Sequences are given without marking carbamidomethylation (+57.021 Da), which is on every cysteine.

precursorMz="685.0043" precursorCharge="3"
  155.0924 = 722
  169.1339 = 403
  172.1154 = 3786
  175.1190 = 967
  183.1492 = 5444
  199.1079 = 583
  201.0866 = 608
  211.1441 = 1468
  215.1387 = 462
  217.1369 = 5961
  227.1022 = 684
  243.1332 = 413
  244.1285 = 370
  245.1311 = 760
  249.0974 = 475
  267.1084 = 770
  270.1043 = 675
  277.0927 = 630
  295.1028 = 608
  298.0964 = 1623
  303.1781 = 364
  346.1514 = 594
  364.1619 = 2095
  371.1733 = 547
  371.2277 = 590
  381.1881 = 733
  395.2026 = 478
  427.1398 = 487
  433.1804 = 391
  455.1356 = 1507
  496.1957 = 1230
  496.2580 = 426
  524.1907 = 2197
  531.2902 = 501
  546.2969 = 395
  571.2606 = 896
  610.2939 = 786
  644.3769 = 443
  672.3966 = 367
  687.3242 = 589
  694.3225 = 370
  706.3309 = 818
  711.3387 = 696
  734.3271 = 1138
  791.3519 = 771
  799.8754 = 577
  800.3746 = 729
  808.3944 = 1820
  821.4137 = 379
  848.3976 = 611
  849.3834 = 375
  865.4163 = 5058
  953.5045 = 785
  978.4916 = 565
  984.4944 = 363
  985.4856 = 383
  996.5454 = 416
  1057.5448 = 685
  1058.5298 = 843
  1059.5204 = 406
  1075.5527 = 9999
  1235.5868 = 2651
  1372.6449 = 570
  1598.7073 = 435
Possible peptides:
1. MIPIPEHCPIGPTNTYGR, 99%
Modifications: only the fixed ones; Molecular formula: C90H141N25O26S2; Mass error: -0.5 ppm; Explained intensity: 73%; Backbone bonds with an ion: 13 of 17; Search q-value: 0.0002; Specificity: one end was not made by the enzyme
Peak assignments: 1075.5527 (y10), 217.1369 (a2), 183.1492 (IP-CO internal), 865.4163 (y8), 1235.5868 (y11), 524.1907 (PEHC internal), 364.1619 (PEH internal), 808.3944 (y7), 298.0964 (HC internal), 211.1441 (IP internal), 734.3271 (PIPEHC internal), 175.1190 (y1), 1058.5298 (y10-NH3), 610.2939 (y5), 791.3519 (y14-NH3²⁺), 267.1084 (EH internal), 245.1311 (b2), 800.3746 (y14²⁺+i), 711.3387 (y6), 1057.5448 (y10-H2O), 227.1022 (PE internal), 270.1043 (HC-CO internal), 848.3976 (y8-NH3), 346.1514 (PEH-H2O internal), 199.1079 (PT internal), 799.8754 (y14²⁺), 1372.6449 (y12), 978.4916 (y9), 371.1733 (CPI internal), 427.1398 (EHC internal), 395.2026 (y3), 249.0974 (EH-H2O internal), 496.2580 (y4), 694.3225 (y6-NH3)

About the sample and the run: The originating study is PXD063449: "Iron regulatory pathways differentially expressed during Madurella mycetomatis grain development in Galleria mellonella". The specimen is from Madurella mycetomatis. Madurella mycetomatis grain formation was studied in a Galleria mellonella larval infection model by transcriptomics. Mycelia grown 7 days in iron-deplete medium, ground in liquid nitrogen, SDS lysis, FASP tryptic digest; 250 ng peptides on Dionex RSLCnano with Q Exactive, 2 h 13 min gradient, Top15 DDA; Proteome Discoverer search. Sample conditions: strain: MM55; material: mycelia; treatment: iron limitation; time: 7 days; medium: iron-deplete yeast nitrogen base with glucose and glutamine, pH 6.5; extract: SDS lysate, FASP tryptic digest. enzyme=trypsin. For these measurements the instrument was Q Exactive and fragmentation was done by HCD.